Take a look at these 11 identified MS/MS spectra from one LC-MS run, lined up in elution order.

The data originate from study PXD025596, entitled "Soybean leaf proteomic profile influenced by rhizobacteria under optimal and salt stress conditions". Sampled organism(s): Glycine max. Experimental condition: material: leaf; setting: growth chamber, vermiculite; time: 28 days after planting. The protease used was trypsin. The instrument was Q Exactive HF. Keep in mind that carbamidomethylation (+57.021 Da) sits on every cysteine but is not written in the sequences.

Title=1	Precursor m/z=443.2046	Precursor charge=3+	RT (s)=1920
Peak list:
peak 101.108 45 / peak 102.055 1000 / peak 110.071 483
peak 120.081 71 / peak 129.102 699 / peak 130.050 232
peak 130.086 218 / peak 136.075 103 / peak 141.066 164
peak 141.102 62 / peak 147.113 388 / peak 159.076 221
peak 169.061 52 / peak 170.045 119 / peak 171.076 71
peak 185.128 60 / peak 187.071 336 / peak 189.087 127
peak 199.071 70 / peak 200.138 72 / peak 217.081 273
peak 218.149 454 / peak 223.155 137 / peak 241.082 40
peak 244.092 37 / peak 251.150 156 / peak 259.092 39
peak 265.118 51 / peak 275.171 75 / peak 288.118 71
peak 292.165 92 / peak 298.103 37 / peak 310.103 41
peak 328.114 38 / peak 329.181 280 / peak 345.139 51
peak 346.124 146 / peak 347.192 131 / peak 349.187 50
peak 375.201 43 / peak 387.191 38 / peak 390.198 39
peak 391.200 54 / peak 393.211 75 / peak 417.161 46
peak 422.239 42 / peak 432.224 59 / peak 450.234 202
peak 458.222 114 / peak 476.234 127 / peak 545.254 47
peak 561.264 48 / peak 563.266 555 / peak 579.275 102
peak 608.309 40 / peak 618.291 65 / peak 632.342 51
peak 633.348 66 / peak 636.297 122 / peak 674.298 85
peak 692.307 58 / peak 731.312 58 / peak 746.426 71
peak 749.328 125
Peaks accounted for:
y1 +K: 147.113
y2 +A: 218.149
y3 +E: 347.192
y4 +E: 476.234
y5 +S: 563.266
y6 +E: 692.307
y7 +G: 749.328
b2 +KY: 292.165
b3 +T: 393.211
b4 +G: 450.234
b5 +E: 579.275
b6 +G: 636.297
y1-H2O: 129.102
y1-NH3: 130.086
y2-H2O: 200.138
y3-H2O: 329.181
y4-H2O: 458.222
y5-H2O: 545.254
y6-H2O: 674.298
y7-H2O: 731.312
b3-H2O: 375.201
b4-H2O: 432.224
b5-H2O: 561.264
b6-H2O: 618.291
a1: 101.108
a4: 422.239
internal GEG: 244.092
internal TGE: 288.118
internal ESE-H2O: 328.114
internal TGEG: 345.139
internal ESE: 346.124
internal SEEA: 417.161
immonium E: 102.055
immonium Y: 136.075
Sequences that fit:
1. KYTGEGESEEAK, probability 99%

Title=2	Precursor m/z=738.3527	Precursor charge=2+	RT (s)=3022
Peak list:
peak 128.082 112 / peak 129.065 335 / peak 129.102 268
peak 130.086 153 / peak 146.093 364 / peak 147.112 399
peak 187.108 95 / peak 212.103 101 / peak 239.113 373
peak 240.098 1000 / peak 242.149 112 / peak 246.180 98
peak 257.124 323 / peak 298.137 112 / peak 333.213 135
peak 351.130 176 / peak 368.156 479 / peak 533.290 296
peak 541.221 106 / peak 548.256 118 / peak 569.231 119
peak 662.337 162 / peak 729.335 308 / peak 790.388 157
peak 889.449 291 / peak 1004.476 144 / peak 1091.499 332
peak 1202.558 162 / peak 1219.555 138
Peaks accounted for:
y1 +K: 147.112
y2 +V: 246.180
y3 +S: 333.213
y5 +AE: 533.290
y6 +E: 662.337
y7 +Q: 790.388
y8 +V: 889.449
y9 +D: 1004.476
b2 +QQ: 257.124
y1-H2O: 129.102
y1-NH3: 130.086
y11-NH3: 1202.558
b2-H2O: 239.113
b2-NH3: 240.098
b3-NH3: 368.156
b5-H2O: 569.231
p-H2O^2+: 729.335
internal SV: 187.108
Sequences that fit:
1. QQQSDVQEAESVK, probability 99%

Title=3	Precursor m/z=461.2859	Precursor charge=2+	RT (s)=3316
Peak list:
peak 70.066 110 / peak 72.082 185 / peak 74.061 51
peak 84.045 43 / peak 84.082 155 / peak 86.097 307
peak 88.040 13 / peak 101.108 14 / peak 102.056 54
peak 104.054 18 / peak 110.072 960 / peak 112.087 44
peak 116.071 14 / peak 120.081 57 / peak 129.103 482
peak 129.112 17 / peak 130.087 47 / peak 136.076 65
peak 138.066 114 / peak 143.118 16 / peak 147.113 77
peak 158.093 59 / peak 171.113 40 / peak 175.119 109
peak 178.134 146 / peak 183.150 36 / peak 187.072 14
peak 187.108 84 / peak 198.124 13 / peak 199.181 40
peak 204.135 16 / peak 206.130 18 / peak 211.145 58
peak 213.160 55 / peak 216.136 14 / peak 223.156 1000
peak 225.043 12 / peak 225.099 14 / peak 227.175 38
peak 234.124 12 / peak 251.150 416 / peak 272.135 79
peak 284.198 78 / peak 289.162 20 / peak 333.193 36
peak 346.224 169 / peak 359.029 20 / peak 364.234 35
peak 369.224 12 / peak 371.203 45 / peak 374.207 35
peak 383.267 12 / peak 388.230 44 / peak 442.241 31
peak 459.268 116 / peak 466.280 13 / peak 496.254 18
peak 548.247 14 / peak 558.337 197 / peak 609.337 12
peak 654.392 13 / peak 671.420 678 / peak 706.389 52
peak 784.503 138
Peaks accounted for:
y1 +R: 175.119
y3 +GG: 289.162
y4 +V: 388.230
y5 +A: 459.268
y6 +V: 558.337
y7 +L: 671.420
y8 +I: 784.503
b2 +HI: 251.150
b3 +L: 364.234
y1-NH3: 158.093
y3-NH3: 272.135
y4-NH3: 371.203
y5-NH3: 442.241
y7-NH3: 654.392
b3-H2O: 346.224
a2: 223.156
internal VA-CO: 143.118
internal VA: 171.113
internal IL-CO: 199.181
internal LV: 213.160
internal IL: 227.175
internal LVA: 284.198
internal LVAV: 383.267
immonium V: 72.082
immonium L/I: 86.097
immonium H: 110.072
immonium R-NH3: 112.087
immonium R: 129.112
Sequences that fit:
1. HILVAVGGR, probability 99%

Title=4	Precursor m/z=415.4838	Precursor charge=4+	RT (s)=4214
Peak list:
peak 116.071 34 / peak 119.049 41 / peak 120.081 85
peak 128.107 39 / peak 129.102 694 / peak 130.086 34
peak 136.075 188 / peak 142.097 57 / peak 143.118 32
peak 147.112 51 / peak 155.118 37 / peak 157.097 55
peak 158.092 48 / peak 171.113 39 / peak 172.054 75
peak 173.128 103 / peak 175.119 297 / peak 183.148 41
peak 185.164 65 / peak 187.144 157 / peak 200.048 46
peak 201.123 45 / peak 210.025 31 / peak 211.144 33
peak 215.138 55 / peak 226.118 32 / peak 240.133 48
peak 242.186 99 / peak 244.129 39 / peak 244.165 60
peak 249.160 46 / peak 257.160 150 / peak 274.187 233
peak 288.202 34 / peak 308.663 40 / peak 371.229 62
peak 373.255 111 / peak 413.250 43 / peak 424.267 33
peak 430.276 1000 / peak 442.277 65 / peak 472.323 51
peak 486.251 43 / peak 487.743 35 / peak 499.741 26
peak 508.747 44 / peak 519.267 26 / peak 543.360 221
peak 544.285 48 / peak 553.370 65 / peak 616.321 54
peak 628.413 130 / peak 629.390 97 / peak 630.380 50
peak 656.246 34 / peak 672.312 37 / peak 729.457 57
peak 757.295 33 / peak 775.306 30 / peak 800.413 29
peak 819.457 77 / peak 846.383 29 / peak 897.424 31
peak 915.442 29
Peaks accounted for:
y1 +R: 175.119
y2 +V: 274.187
y3 +V: 373.255
y4 +G: 430.276
y5 +L: 543.360
b2 +LK: 242.186
b3 +E: 371.229
b4 +D: 486.251
b6 +AD: 672.312
b7 +K: 800.413
b8 +D: 915.442
b9^2+ +T: 508.747
y1-NH3: 158.092
y2-NH3: 257.160
y4-NH3: 413.250
b8-H2O: 897.424
b9-H2O^2+: 499.741
internal GV-CO: 129.102
internal LG-CO: 143.118
internal GV: 157.097
internal LG: 171.113
internal TV-CO: 173.128
internal TV: 201.123
internal DK: 244.129
Sequences that fit:
1. LKEDADKDTVLGVVR at M+1, probability 98%

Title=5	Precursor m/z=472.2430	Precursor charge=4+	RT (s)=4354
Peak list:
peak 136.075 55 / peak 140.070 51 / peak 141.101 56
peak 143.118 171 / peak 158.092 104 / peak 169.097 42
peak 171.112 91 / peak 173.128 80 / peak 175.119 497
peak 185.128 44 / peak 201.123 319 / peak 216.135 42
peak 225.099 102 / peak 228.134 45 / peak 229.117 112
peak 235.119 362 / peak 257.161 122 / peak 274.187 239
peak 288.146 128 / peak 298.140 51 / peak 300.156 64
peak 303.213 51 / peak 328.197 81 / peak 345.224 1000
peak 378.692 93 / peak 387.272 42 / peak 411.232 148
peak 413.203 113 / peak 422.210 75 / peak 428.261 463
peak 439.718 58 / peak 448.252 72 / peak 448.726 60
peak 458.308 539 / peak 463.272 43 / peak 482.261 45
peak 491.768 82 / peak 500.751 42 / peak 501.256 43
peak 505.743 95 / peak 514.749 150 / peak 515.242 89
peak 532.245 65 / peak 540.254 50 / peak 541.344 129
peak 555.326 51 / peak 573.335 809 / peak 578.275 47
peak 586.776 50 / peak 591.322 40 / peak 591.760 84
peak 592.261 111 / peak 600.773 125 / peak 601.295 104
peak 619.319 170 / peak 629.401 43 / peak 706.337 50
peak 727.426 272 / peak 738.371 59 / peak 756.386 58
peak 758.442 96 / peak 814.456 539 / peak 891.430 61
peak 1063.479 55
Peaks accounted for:
y1 +R: 175.119
y2 +V: 274.187
y3 +A: 345.224
y4 +I: 458.308
y5 +D: 573.335
b2 +HP: 235.119
b6: 619.319
b7^2+ +H: 378.692
b8^2+ +S: 422.210
b10^2+ +AN: 514.749
b12^2+ +N(deam)G: 600.773
y1-NH3: 158.092
y2-NH3: 257.161
y3-NH3: 328.197
y5-H2O: 555.326
b3-H2O: 288.146
b7-H2O: 738.371
b8-H2O^2+: 413.203
b9-H2O^2+: 448.726
b10-H2O^2+: 505.743
b12-NH3^2+: 592.261
a6: 591.322
internal PA-CO: 141.101
internal GL-CO: 143.118
internal PA: 169.097
internal GL: 171.112
internal LA: 185.128
internal LD-CO: 201.123
internal HS: 225.099
internal LD: 229.117
internal PAE: 298.140
internal DIA: 300.156
internal PAELA: 482.261
Sequences that fit:
1. HPAELAHSANN(deam)GLDIAVR, probability 85%
2. HPAELAHSAN(deam)NGLDIAVR, probability 10%
The doubt is over which residue is modified.

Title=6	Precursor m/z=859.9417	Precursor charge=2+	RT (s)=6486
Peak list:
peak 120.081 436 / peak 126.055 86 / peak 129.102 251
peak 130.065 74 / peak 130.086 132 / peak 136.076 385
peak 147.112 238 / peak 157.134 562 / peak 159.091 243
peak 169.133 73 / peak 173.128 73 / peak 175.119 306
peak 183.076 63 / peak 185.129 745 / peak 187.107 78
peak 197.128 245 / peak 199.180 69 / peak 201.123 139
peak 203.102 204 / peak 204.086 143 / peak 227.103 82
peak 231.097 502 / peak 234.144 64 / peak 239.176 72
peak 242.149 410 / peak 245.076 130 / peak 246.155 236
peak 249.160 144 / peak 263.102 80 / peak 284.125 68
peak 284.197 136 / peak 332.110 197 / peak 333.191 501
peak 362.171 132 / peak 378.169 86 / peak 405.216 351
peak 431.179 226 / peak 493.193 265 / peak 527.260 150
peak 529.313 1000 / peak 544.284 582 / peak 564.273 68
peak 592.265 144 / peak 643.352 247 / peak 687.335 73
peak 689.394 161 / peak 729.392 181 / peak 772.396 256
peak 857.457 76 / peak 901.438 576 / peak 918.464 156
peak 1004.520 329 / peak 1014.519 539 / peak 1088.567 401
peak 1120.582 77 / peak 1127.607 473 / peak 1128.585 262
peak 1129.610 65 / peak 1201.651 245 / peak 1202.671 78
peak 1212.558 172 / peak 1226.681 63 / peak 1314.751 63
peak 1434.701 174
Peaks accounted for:
y1 +K: 147.112
y2 +W: 333.191
y4 +PV: 529.313
y6 +AE: 729.392
y7 +Q: 857.457
y8 +F: 1004.520
y12: 1434.701
b2 +AL: 185.129
b3 +V: 284.197
y1-H2O: 129.102
y1-NH3: 130.086
a2: 157.134
internal SDE: 332.110
internal VSDE: 431.179
immonium F: 120.081
immonium W: 159.091
Sequences that fit:
1. ALVSDEVFQAEPVWK at M+1, probability 98%
Looks chimeric with: TEFDVLIEEVPSNAR/2 at m/z 859.93, with y1 175.119, b2 231.097, y2 246.155, b3 378.169, b4 493.193, y5 544.284, b5 592.265, y6 643.352, y7 772.396, y8 901.438, y9 1014.519, y10 1127.607, y11 1226.681

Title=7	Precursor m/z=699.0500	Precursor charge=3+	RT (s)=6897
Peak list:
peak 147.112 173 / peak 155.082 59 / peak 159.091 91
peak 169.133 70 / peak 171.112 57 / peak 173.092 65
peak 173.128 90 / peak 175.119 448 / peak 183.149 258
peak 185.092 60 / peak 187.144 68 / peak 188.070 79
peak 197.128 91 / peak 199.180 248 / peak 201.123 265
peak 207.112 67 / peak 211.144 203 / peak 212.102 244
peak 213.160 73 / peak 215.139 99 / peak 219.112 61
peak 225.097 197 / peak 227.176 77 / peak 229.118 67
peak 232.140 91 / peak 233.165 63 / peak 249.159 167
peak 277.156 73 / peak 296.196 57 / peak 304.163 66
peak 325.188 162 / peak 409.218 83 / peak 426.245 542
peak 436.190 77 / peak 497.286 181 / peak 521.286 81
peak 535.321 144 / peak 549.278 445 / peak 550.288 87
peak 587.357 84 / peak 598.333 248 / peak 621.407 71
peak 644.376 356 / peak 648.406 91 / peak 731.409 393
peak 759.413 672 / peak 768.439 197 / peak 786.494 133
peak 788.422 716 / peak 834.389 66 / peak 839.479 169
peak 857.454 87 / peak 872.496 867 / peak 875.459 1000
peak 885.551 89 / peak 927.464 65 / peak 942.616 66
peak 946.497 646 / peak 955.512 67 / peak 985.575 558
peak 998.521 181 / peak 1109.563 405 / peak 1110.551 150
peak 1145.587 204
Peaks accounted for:
y1 +R: 175.119
y2 +E: 304.163
y5 +GLL: 587.357
y6 +G: 644.376
y7 +S: 731.409
y8 +G: 788.422
y9 +S: 875.459
y10 +A: 946.497
y11 +Y: 1109.563
b2 +SH: 225.097
b4 +PN: 436.190
b5 +L: 549.278
b7 +PL: 759.413
b8 +I: 872.496
b9 +L: 985.575
y9-H2O: 857.454
a5: 521.286
internal GL: 171.112
internal LP-CO: 183.149
internal LI-CO: 199.180
internal LP: 211.144
internal PN: 212.102
internal LI: 227.176
internal LY-CO: 249.159
internal LY: 277.156
internal PNL: 325.188
internal PNLPL: 535.321
internal PNLPLI: 648.406
Sequences that fit:
1. SHPNLPLILYASGSGGLLER at M+1, probability 99%

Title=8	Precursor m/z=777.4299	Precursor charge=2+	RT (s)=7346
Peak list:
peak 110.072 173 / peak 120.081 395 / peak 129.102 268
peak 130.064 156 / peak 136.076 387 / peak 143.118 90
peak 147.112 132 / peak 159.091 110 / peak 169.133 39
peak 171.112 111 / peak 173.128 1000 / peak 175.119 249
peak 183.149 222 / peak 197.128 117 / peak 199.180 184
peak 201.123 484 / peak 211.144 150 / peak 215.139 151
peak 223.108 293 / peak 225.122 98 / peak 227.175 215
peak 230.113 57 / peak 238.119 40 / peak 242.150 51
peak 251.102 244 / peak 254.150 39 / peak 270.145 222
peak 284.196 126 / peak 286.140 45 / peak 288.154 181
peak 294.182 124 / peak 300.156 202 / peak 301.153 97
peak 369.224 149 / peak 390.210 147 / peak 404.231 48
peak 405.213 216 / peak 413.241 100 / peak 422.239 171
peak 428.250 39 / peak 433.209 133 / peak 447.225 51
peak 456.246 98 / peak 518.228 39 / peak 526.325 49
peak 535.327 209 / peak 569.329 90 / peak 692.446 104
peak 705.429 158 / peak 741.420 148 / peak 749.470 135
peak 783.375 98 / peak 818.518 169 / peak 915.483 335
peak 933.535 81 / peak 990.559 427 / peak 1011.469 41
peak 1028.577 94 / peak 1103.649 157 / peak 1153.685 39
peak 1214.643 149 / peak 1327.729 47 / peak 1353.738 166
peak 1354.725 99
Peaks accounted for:
y1 +K: 147.112
y2 +F: 294.182
y3 +Q: 422.239
y4 +I: 535.327
y6 +GL: 705.429
y7 +L: 818.518
y8 +D: 933.535
y9 +G: 990.559
y10 +L: 1103.649
y12 +SY: 1353.738
b2 +SI: 201.123
b3 +S: 288.154
y1-H2O: 129.102
y3-H2O: 404.231
y3-NH3: 405.213
b3-H2O: 270.145
b4-H2O: 433.209
a2: 173.128
internal LG-CO: 143.118
internal LG: 171.112
internal LI-CO: 199.180
internal SY-CO: 223.108
internal LI: 227.175
internal IQ: 242.150
internal SY: 251.102
internal LGL: 284.196
internal LGD: 286.140
immonium F: 120.081
immonium Y: 136.076
Sequences that fit:
1. SISYLGDLGLIQFK, probability 85%

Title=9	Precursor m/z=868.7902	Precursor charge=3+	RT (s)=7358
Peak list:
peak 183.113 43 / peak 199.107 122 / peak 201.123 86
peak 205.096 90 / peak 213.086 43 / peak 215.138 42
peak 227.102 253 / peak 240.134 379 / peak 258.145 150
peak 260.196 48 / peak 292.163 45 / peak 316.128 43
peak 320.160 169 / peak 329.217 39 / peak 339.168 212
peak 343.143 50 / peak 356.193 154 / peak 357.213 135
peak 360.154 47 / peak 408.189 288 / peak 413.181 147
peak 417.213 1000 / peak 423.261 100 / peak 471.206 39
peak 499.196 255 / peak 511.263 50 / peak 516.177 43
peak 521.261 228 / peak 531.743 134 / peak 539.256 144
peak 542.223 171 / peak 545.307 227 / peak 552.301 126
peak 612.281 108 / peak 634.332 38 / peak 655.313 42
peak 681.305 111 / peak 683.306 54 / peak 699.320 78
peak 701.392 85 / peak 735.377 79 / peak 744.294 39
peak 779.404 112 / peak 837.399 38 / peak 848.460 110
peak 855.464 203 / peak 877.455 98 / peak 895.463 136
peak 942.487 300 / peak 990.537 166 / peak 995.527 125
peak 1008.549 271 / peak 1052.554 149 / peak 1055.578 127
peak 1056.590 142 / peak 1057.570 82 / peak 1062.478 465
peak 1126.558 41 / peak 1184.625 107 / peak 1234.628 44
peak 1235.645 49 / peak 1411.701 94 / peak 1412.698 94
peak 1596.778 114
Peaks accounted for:
y2 +IK: 260.196
y3 +Y: 423.261
y4 +E: 552.301
y7 +GFV: 855.464
y8 +S: 942.487
y9 +I: 1055.578
y10 +E: 1184.625
y13 +PEW: 1596.778
b3 +GTV: 258.145
b4 +V: 357.213
b10: 895.463
b11 +I: 1008.549
b13 +PE: 1234.628
b3-H2O: 240.134
b10-H2O: 877.455
b11-H2O: 990.537
a4: 329.217
internal PEW: 413.181
internal PEWE: 542.223
internal PEWEI: 655.313
y9 isotope: 1056.590
Sequences that fit:
1. GTVVIGGSHSIPEWEISGFVEYIK, probability 99%

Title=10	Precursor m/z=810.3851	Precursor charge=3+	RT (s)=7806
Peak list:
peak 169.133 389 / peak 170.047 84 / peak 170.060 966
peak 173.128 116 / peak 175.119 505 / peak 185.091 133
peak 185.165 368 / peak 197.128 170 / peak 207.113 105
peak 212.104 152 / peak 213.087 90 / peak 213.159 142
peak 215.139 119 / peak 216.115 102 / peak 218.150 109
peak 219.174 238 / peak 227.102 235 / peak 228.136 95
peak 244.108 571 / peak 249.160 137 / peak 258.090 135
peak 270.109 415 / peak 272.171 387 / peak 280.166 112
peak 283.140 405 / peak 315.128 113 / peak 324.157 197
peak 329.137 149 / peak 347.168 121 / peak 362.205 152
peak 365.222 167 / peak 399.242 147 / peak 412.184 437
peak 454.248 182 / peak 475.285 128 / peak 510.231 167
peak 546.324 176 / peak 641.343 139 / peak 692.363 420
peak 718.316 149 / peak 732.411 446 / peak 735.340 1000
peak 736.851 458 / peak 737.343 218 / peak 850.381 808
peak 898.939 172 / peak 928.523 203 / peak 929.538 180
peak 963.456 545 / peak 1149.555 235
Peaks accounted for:
y1 +R: 175.119
y3 +GD: 347.168
y7: 735.340
y8 +D: 850.381
y9 +L: 963.456
y10 +W: 1149.555
y13^2+ +PPE: 736.851
b2 +LV: 213.159
b3 +W: 399.242
y7-NH3: 718.316
a2: 185.165
internal PNA: 283.140
internal NAE: 315.128
internal EPP: 324.157
internal PNAE: 412.184
Sequences that fit:
1. LVWFPNAEPPEWLDGSMIGDR, probability 90%

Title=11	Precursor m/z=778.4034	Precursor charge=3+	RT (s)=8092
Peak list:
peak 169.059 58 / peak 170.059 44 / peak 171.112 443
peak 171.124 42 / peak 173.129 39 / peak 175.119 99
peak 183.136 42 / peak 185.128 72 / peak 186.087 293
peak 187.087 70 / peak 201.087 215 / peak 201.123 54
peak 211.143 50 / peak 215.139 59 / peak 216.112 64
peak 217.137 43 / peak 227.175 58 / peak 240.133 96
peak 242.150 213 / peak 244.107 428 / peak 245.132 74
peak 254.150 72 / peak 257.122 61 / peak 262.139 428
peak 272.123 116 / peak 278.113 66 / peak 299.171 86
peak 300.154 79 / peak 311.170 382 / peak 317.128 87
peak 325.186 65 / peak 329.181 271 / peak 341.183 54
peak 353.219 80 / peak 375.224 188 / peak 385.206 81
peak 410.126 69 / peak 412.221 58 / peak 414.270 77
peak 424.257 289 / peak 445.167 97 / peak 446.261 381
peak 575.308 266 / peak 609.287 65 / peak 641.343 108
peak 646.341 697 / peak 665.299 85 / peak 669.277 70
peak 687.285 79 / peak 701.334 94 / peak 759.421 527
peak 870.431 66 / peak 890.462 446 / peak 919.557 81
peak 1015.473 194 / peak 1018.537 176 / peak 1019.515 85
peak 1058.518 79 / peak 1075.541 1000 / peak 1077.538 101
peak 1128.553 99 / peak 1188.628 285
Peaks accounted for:
y2 +DK: 262.139
y3 +I: 375.224
y4 +A: 446.261
y5 +E: 575.308
y6 +A: 646.341
y7 +I: 759.421
b2 +AV: 171.112
b3 +A: 242.150
b4 +S: 329.181
b11: 1015.473
b12 +L: 1128.553
b4-H2O: 311.170
b5-H2O: 424.257
internal SI-CO: 173.129
internal IA: 185.128
internal GQ: 186.087
internal AE: 201.087
internal SI: 201.123
internal LI: 227.175
internal AEA: 272.123
internal IGQ: 299.171
internal AID: 300.154
internal IAEA: 385.206
Sequences that fit:
1. AVASISAGNDELIGQM(ox)IAEAIDK at M+1, probability 95%